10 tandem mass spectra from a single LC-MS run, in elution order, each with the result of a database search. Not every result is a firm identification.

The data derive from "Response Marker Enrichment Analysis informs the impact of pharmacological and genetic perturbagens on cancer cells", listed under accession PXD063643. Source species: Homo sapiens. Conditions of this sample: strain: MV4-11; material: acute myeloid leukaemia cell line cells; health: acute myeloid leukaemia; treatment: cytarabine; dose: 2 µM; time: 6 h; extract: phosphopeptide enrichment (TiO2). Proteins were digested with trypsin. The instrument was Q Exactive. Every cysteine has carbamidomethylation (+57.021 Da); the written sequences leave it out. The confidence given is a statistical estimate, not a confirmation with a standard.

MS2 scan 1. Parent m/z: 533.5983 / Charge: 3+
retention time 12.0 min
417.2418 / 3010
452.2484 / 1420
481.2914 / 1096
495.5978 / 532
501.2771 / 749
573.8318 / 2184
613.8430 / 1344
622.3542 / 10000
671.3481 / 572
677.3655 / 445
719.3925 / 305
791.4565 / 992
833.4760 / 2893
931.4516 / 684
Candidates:
  IVS(ph)AILRAPS(ph)AQGR	0.60
Peaks accounted for: 417.2418 is b7(2+) | 833.4760 is b7 | 501.2771 is b9(2+) | 677.3655 is b6

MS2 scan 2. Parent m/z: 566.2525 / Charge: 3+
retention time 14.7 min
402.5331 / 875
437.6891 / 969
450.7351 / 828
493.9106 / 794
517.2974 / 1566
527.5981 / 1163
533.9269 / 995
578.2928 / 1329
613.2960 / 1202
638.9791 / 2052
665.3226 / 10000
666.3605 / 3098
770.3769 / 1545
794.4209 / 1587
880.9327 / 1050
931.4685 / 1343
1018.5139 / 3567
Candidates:
  S(ph)SLSSHSHQSQIYR	0.50
  SS(ph)LSSHSHQSQIYR	0.35
Peaks accounted for for the first candidate: 665.3226 is y11(2+) | 1018.5139 is y8 | 666.3605 is y5 | 794.4209 is y6 | 578.2928 is y9(2+) | 613.2960 is y10-NH3(2+)

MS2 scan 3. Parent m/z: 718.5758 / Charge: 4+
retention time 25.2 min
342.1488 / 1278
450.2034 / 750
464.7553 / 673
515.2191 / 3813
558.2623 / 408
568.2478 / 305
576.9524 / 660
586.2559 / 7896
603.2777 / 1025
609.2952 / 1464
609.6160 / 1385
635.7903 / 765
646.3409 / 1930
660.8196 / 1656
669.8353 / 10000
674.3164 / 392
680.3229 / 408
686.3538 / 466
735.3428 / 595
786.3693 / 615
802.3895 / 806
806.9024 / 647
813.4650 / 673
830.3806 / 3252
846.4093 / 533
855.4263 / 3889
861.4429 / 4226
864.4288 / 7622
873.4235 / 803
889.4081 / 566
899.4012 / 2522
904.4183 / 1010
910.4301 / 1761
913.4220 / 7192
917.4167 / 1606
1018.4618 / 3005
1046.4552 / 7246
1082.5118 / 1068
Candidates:
  RGEGDAPFSEPGTTSTQRPSS(ph)PETATK	0.55
  RGEGDAPFSEPGTTSTQRPS(ph)SPETATK	0.10
  RGEGDAPFSEPGTTS(ph)TQRPSSPETATK	0.10
  RGEGDAPFSEPGTTST(ph)QRPSSPETATK	0.05
Peaks accounted for for the first candidate: 586.2559 is b6 | 864.4288 is y17-H3PO4(2+) | 1046.4552 is b10 | 913.4220 is y17(2+) | 515.2191 is b5 | 830.3806 is b8 | 1018.4618 is a10 | 899.4012 is b9-H2O | 646.3409 is y6 | 917.4167 is b9 | 904.4183 is y17-H2O(2+) | 802.3895 is y8-H3PO4 | 450.2034 is b9-H2O(2+) | 786.3693 is y22(3+) | 735.3428 is y13(2+) | 686.3538 is y13-H3PO4(2+) | 558.2623 is a6 | 568.2478 is b6-H2O

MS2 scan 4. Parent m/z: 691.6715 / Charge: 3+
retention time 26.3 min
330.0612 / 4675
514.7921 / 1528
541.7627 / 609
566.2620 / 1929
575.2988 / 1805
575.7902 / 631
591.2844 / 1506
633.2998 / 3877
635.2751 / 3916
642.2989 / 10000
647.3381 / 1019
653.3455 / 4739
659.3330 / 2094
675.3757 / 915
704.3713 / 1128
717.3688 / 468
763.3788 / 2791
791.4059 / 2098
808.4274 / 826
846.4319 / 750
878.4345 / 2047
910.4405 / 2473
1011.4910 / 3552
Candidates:
  RYPSSISSS(ph)PQKDLTQAK	0.85
Share of listed intensity explained: 24%
Backbone bonds with an ion: 6 of 17
Residues whose order the peaks leave open: R1-S5, P10-K12, D13-K18
Peaks accounted for: 633.2998 is y11-NH3(2+) | 791.4059 is b7 | 878.4345 is b8 | 514.7921 is y9(2+) | 591.2844 is b5 | 704.3713 is b6 | 675.3757 is y6

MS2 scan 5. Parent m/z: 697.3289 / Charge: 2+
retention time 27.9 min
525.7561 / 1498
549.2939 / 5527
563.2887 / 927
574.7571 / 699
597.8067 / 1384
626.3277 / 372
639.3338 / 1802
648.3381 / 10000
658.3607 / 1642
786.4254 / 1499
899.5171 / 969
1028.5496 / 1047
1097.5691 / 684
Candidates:
  TPS(ph)EIQFHQVK	0.90
  T(ph)PSEIQFHQVK	0.10
Share of listed intensity explained: 86%
Backbone bonds with an ion: 4 of 10
Residues whose order the peaks leave open: T1-S3, F7-K11
Peaks accounted for for the first candidate: 648.3381 is p-H3PO4(2+) | 549.2939 is y9-H3PO4(2+) | 658.3607 is y5 | 786.4254 is y6 | 525.7561 is b9-H3PO4(2+) | 597.8067 is y10-H3PO4(2+) | 1028.5496 is y8 | 899.5171 is y7 | 1097.5691 is y9-H3PO4

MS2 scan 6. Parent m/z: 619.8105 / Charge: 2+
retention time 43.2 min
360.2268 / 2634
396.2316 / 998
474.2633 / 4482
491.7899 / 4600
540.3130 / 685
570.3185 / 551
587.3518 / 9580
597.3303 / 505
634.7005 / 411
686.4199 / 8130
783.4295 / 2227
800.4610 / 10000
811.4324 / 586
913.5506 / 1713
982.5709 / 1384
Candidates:
  ASS(ph)LNVLNVGGK	0.90
  AS(ph)SLNVLNVGGK	0.05
Share of listed intensity explained: 93%
Backbone bonds with an ion: 6 of 11
Residues whose order the peaks leave open: A1-S3, V9-K12
Peaks accounted for for the first candidate: 800.4610 is y8 | 587.3518 is y6 | 686.4199 is y7 | 491.7899 is y10-H3PO4(2+) | 474.2633 is y5 | 360.2268 is y4 | 783.4295 is y8-NH3 | 913.5506 is y9 | 982.5709 is y10-H3PO4 | 570.3185 is y6-NH3

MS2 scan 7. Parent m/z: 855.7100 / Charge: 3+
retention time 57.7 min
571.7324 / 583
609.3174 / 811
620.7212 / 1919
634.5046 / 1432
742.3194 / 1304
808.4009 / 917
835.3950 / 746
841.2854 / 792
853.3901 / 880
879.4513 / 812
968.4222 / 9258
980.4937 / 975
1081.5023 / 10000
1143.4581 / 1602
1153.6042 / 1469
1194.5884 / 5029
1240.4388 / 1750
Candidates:
  SSRPS(ph)MDSEGGSLLLDEDSEVFK	0.30
  SS(ph)RPSMDSEGGSLLLDEDSEVFK	0.30
  S(ph)SRPSMDSEGGSLLLDEDSEVFK	0.20
  SSRPSMDS(ph)EGGSLLLDEDSEVFK	0.05
Peaks accounted for for the first candidate: 1081.5023 is y9 | 968.4222 is y8 | 1194.5884 is y10 | 620.7212 is b12-H2O(2+) | 1240.4388 is b12-H2O | 853.3901 is y7 | 609.3174 is y5 | 841.2854 is b7 | 835.3950 is y7-H2O

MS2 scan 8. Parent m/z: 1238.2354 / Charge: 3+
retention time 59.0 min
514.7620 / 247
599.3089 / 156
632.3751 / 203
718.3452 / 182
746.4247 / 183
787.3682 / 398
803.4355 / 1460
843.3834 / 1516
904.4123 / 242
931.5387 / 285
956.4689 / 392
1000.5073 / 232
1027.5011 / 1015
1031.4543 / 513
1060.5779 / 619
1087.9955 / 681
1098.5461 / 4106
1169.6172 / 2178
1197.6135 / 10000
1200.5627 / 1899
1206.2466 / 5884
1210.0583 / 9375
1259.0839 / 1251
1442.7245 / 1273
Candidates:
  IRAEEEDLAAVPFLAS(ph)DNEEEEDEKGNSGSLIR	0.90
Share of listed intensity explained: 53%
Backbone bonds with an ion: 11 of 32
Residues whose order the peaks leave open: I1-E5, E6-D7, P12-D23, S28-R33
Peaks accounted for: 1197.6135 is b11 | 1098.5461 is b10 | 1169.6172 is a11 | 843.3834 is b7 | 803.4355 is y8 | 1259.0839 is y23-H3PO4(2+) | 1027.5011 is b9 | 1060.5779 is y10 | 956.4689 is b8 | 931.5387 is y9 | 632.3751 is y6 | 746.4247 is y7 | 599.3089 is b5

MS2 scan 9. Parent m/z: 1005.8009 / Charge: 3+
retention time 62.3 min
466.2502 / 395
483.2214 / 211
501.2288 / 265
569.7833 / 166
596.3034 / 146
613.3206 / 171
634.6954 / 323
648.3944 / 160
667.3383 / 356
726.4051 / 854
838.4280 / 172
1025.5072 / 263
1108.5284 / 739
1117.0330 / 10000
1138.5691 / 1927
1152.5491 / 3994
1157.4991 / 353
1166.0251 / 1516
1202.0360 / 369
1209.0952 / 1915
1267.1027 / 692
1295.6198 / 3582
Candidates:
  GSALGDLAPSRPPSFS(ph)PCPAEDLFPGHR	0.55
  GSALGDLAPSRPPS(ph)FSPCPAEDLFPGHR	0.15
  GSALGDLAPS(ph)RPPSFSPCPAEDLFPGHR	0.15
Peaks accounted for for the first candidate: 1117.0330 is y20-H3PO4(2+) | 1152.5491 is y21-H3PO4(2+) | 1138.5691 is y10 | 1209.0952 is y22-H3PO4(2+) | 1166.0251 is y20(2+) | 726.4051 is y6 | 466.2502 is y4 | 1202.0360 is b23(2+) | 667.3383 is b8-H2O | 1157.4991 is y20-NH3(2+) | 501.2288 is b6 | 483.2214 is b6-H2O | 613.3206 is y5 | 569.7833 is y10(2+) | 596.3034 is b7-H2O

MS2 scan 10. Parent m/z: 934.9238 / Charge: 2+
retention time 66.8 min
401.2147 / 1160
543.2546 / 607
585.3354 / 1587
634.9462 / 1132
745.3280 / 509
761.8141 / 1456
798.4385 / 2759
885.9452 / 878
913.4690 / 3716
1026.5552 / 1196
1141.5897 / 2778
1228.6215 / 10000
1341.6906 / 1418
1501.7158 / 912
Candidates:
  S(ph)LSCLSDLDGGVALEPR	0.70
  SLS(ph)CLSDLDGGVALEPR	0.30
Peaks accounted for for the first candidate: 1228.6215 is y12 | 913.4690 is y9 | 1141.5897 is y11 | 798.4385 is y8 | 585.3354 is y5 | 1341.6906 is y13 | 1026.5552 is y10 | 401.2147 is y3 | 1501.7158 is y14 | 885.9452 is p-H3PO4(2+) | 543.2546 is b5-H3PO4 | 745.3280 is b7-H3PO4